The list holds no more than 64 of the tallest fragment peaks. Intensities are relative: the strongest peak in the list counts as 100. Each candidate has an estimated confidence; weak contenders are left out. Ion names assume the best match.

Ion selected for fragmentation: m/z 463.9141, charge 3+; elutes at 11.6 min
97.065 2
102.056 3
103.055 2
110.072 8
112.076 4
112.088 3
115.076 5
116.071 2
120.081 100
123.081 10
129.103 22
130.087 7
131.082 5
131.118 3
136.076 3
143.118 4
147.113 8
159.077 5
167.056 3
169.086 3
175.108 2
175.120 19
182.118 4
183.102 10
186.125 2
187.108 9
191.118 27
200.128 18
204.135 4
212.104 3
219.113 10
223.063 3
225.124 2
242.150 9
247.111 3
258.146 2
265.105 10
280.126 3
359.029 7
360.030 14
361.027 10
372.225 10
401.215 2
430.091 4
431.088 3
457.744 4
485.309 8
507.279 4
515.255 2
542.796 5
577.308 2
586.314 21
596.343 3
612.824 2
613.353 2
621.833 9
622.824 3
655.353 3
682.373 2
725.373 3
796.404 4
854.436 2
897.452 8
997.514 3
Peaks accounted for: y1 = 175.120 | y3 = 401.215 | y4 = 515.255 | y8^2+ = 457.744 | y9^2+ = 507.279 | y10^2+ = 542.796 | y11^2+ = 586.314 | y12^2+ = 621.833 | b2 = 219.113 | y6-NH3 = 725.373 | y7-NH3 = 796.404 | y8-NH3 = 897.452 | y12-H2O^2+ = 612.824 | a2 = 191.118 | internal AS-CO = 131.082 | internal AS = 159.077 | internal NP = 212.104 | internal SAV = 258.146 | immonium E = 102.056 | immonium R-NH3 = 112.088 | immonium F = 120.081
Hits:
1. FASAVTAARNPER | near certain
Modified residues: none
Precursor mass error: +3.2 ppm
Protein match: YokE-like PH domain-containing protein (NITMOv2_0928, A0A0K2G9U2)
Taxon: Nitrospira moscoviensis
Neutral mass: 1388.720 Da
Residues whose order the peaks leave open: T6-R9, P11-E12

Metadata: Derived from Nitrospira moscoviensis. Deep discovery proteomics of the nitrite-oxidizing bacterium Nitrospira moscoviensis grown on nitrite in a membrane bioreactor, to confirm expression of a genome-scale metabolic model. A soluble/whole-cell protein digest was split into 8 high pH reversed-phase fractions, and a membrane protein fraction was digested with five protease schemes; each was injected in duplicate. Sample details: strain: M-1; genome: NZ_CP011801.1; material: cells; medium: NOB mineral salts medium with nitrite; setting: membrane bioreactor, steady state; extract: membrane protein fraction (DDM solubilised). The protease here was trypsin. Tandem mass spectra were obtained on Q Exactive.